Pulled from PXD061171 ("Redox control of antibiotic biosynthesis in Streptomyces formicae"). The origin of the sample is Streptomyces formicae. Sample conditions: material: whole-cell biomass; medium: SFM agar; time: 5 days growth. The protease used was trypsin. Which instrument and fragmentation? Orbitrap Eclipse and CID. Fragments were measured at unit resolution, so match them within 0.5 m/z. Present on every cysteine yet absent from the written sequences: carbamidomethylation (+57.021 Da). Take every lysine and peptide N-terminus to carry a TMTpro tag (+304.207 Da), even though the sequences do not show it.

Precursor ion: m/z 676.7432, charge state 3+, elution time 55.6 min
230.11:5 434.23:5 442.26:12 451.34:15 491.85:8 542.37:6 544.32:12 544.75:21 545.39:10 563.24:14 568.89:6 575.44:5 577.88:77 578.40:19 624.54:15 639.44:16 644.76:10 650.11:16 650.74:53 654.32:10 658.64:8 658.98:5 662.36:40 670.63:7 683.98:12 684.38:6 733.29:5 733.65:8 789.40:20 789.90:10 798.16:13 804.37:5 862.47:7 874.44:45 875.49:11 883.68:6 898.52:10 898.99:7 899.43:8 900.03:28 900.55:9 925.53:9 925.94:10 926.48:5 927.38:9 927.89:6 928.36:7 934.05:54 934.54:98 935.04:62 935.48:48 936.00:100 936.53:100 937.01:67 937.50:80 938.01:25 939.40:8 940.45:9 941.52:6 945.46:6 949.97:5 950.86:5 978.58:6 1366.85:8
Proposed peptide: EEVPDATVKK (99%)
Modifications: only the fixed ones
Chemical formula: C72[13C]21H157N15[15N]6O27
Monoisotopic mass: 2027.2084 Da
Error: -0.3 ppm
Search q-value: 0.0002
Measured neutral mass: 2027.208 Da
Peak labels:
434.23: b1
442.26: y2^2
451.34: y1
491.85: y3^2
542.37: y4^2
563.24: b2
568.89: y5-18^2
577.88: y5^2
662.36: b3
683.98: y7^2
733.65: y8^2
789.40: b9^2
798.16: y9^2
874.44: b5
875.49: b5+i
883.68: y2
927.38: b6-18
945.46: b6
1366.85: y7